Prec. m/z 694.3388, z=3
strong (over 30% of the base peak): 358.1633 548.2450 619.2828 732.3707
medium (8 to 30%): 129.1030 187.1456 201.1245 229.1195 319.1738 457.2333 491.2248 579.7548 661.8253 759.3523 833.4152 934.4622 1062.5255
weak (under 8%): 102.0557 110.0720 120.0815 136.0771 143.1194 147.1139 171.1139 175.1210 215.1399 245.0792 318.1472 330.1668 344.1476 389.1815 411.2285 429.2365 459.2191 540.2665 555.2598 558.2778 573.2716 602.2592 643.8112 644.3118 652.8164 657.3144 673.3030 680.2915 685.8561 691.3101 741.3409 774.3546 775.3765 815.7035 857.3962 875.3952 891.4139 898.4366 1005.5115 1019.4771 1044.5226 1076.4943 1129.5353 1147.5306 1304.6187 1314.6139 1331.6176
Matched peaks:
imm. E 102.0557
imm. Y 136.0771
y1 175.1210
internal TI-CO 187.1456
a2 201.1245
internal TI 215.1399
b2 229.1195
internal DE 245.0792
internal PYG 318.1472
y3 319.1738
a3 330.1668
internal DEV 344.1476
b3 358.1633
internal PYGA 389.1815
a4 429.2365
b4 457.2333
y10-NH3 2+ 459.2191
y5 491.2248
b5-H2O 540.2665
y6 548.2450
b5 558.2778
y7-NH3 602.2592
y7 619.2828
y14-H2O 2+ 652.8164
y14 2+ 661.8253
y8 732.3707
b8-H2O 741.3409
b8 759.3523
y9 833.4152
y10 934.4622
y11 1005.5115
b10 1019.4771
y12-H2O 1044.5226
y12 1062.5255
b11 1076.4943
b12-H2O 1129.5353
b12 1147.5306
y14-H2O 1304.6187
b14-H2O 1331.6176
Peptide candidates:
* LDEVTGGSPYGATTIAGGDGSR (99%)
Modifications: none | Formula: C86H137N25O35 | Monoisotopic mass: 2079.9709 Da | Precursor mass error: +11.4 ppm | Share of listed intensity explained: 79% | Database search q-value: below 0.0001 | Precursor neutral mass: 2079.995 Da | Order not fixed by the main ion series: L1-D2, G6-S8, P9-Y10, G18-D19, G20-S21

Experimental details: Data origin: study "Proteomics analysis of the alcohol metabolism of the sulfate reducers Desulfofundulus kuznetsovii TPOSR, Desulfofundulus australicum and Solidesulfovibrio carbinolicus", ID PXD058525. The sample: material: cells; genotype: wild type; treatment: electron donor: methanol; dose: 20 mM; medium: sulfate basal medium with cobalt and vitamin B12; time: mid-exponential phase. Digestion: trypsin. The peptide ions were fragmented by HCD; the mass spectrometer was Orbitrap Exploris 480.